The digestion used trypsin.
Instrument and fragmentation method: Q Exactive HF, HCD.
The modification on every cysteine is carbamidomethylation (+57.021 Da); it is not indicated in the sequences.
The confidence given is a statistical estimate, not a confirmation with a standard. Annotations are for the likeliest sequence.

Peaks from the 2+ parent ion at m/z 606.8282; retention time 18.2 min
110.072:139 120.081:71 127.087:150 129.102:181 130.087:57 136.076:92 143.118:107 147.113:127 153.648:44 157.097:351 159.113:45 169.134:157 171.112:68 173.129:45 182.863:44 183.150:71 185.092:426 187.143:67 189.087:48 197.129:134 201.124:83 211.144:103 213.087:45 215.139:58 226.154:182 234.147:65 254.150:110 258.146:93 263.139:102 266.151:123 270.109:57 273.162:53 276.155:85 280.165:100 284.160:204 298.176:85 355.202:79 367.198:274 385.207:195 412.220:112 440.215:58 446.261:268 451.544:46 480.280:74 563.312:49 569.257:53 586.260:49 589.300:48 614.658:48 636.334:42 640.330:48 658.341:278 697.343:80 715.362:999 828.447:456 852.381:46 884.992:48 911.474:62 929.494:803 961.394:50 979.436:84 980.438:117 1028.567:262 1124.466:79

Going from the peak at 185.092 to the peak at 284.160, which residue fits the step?
Spacing 99.068 -> valine (V), residue mass 99.068.

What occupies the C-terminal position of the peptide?
That is lysine (K).

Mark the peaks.
129.102 -> y1-H2O; 130.087 -> y1-NH3; 143.118 -> int LG-CO; 147.113 -> y1; 157.097 -> a2; 169.134 -> int PV-CO; 171.112 -> int LG; 173.129 -> int VT-CO; 185.092 -> b2; 187.143 -> int TL-CO; 197.129 -> int PV; 201.124 -> int VT; 213.087 -> int PD; 215.139 -> int TL; 258.146 -> y2-H2O; 266.151 -> b3-H2O; 270.109 -> int GPD; 276.155 -> y2; 280.165 -> int PVT-H2O; 284.160 -> b3; 298.176 -> int PVT; 367.198 -> b4-H2O; 385.207 -> b4; 446.261 -> y4; 480.280 -> b5-H2O; 563.312 -> y11++; 640.330 -> y6-H2O; 658.341 -> y6; 715.362 -> y7; 828.447 -> y8; 929.494 -> y9; 1028.567 -> y10

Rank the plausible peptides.
SPVTLGPDGIEK (very high)

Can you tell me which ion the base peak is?
At m/z 715.362 the ion is y7, which denotes the last 7 residues (GPDGIEK), charge 1+.